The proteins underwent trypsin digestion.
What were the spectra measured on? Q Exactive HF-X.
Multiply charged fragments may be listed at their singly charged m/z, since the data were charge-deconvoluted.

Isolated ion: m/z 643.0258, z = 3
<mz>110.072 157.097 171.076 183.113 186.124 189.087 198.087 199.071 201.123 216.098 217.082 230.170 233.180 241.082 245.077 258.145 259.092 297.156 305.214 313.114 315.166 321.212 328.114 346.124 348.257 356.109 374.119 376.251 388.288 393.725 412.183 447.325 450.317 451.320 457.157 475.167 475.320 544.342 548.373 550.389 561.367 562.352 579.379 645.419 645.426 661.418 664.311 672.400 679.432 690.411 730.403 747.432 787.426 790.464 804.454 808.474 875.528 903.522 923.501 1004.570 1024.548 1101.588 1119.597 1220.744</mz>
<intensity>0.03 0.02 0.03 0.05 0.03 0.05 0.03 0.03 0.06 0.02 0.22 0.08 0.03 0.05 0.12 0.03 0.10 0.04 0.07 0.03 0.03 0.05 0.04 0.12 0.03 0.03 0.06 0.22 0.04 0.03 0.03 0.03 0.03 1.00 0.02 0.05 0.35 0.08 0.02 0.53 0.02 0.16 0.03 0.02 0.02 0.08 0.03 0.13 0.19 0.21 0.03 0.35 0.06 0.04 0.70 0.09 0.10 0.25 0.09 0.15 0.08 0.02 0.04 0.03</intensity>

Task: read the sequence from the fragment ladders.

Precursor at m/z 643.0258 and 3+, hence neutral mass 1926.056 Da.

For the y series, read from the C-terminus and start from water plus a proton (19.018):
y1 451.320: +432.302 = K(+304.21)
y2 550.389: +99.069 = V
y3 679.432: +129.043 = E
y4 808.474: +129.042 = E
y5 923.501: +115.027 = D
y6 1024.548: +101.047 = T
Taking the last y ion from MH+ leaves 902.51 = a gap, not read here

b ions, from the N-terminus, starting at a proton (1.007):
b1 376.251: +375.244 = A with the terminal +304.21
b2 475.320: +99.069 = V
b3 562.352: +87.032 = S
b4 690.411: +128.059 = Q
b5 747.432: +57.021 = G
b6 804.454: +57.022 = G
b7 903.522: +99.068 = V
b8 1004.570: +101.048 = T
b9 1119.597: +115.027 = D

Match = (tmtpro)-AVSQGGVTDEEVK(tmtpro), mass (calc.) = 1926.056 Da.

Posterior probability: 99%
Assignments: y1 = 451.320, y2 = 550.389, y3 = 679.432, y4 = 808.474, y5 = 923.501, y6 = 1024.548, b1 = 376.251, b2 = 475.320, b3 = 562.352, b4 = 690.411, b5 = 747.432, b6 = 804.454, b7 = 903.522, b8 = 1004.570, b9 = 1119.597, y3-H2O = 661.418, y4-H2O = 790.464, b3-H2O = 544.342, b4-H2O = 672.400, b5-NH3 = 730.403, b6-NH3 = 787.426, b9-H2O = 1101.588, a1 = 348.257, a2 = 447.325, a7 = 875.528, internal-GV = 157.097, internal-VT-H2O = 183.113, internal-TD-CO = 189.087, internal-SQ-H2O = 198.087, internal-TD-H2O = 199.071, internal-VT = 201.123, internal-SQ = 216.098, internal-TD = 217.082, internal-EE-H2O = 241.082, internal-DE = 245.077, internal-GVT = 258.145, internal-EE = 259.092, internal-VSQ-H2O = 297.156, internal-VSQ = 315.166, internal-TDE-H2O = 328.114, internal-TDE = 346.124, internal-DEE-H2O = 356.109, internal-DEE = 374.119, internal-TDEE = 475.167, cleaved tag = 305.214